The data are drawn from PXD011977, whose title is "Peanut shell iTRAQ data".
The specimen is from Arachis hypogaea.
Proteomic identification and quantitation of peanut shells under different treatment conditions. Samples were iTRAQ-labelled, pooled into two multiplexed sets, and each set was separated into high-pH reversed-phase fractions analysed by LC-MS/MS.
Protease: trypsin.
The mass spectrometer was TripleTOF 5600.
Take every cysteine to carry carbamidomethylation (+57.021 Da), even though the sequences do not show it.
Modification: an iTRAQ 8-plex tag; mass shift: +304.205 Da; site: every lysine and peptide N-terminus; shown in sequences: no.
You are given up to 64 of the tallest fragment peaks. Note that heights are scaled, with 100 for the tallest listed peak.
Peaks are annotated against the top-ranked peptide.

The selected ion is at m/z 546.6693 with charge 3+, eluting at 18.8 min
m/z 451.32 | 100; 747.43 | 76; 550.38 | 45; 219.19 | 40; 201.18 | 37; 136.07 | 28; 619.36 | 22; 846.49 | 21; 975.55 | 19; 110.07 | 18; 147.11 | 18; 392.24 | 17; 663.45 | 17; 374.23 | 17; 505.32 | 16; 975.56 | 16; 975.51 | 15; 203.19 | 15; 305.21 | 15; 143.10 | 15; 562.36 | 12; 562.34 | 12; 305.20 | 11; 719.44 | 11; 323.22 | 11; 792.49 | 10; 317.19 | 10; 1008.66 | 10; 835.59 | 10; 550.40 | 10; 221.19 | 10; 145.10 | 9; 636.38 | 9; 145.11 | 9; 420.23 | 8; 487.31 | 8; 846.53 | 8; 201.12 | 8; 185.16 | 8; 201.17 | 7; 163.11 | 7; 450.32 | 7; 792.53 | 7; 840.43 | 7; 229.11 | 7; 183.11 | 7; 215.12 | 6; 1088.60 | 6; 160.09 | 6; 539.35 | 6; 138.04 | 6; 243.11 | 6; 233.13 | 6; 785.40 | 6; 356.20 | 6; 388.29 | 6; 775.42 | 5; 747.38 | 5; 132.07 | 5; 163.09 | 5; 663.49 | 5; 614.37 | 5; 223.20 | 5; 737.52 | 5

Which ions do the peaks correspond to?
451.32 (y1), 550.38 (y2), 663.45 (y3), 792.53 (y4), 392.24 (b1), 505.32 (b2), 562.36 (b3), 619.36 (b4), 747.43 (b5), 846.49 (b6), 975.55 (b7), 1088.60 (b8), 487.31 (b2-18), 243.11 (internal GGQ), 305.21 (cleaved tag)

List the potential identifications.
SLGGQVELVK - 99%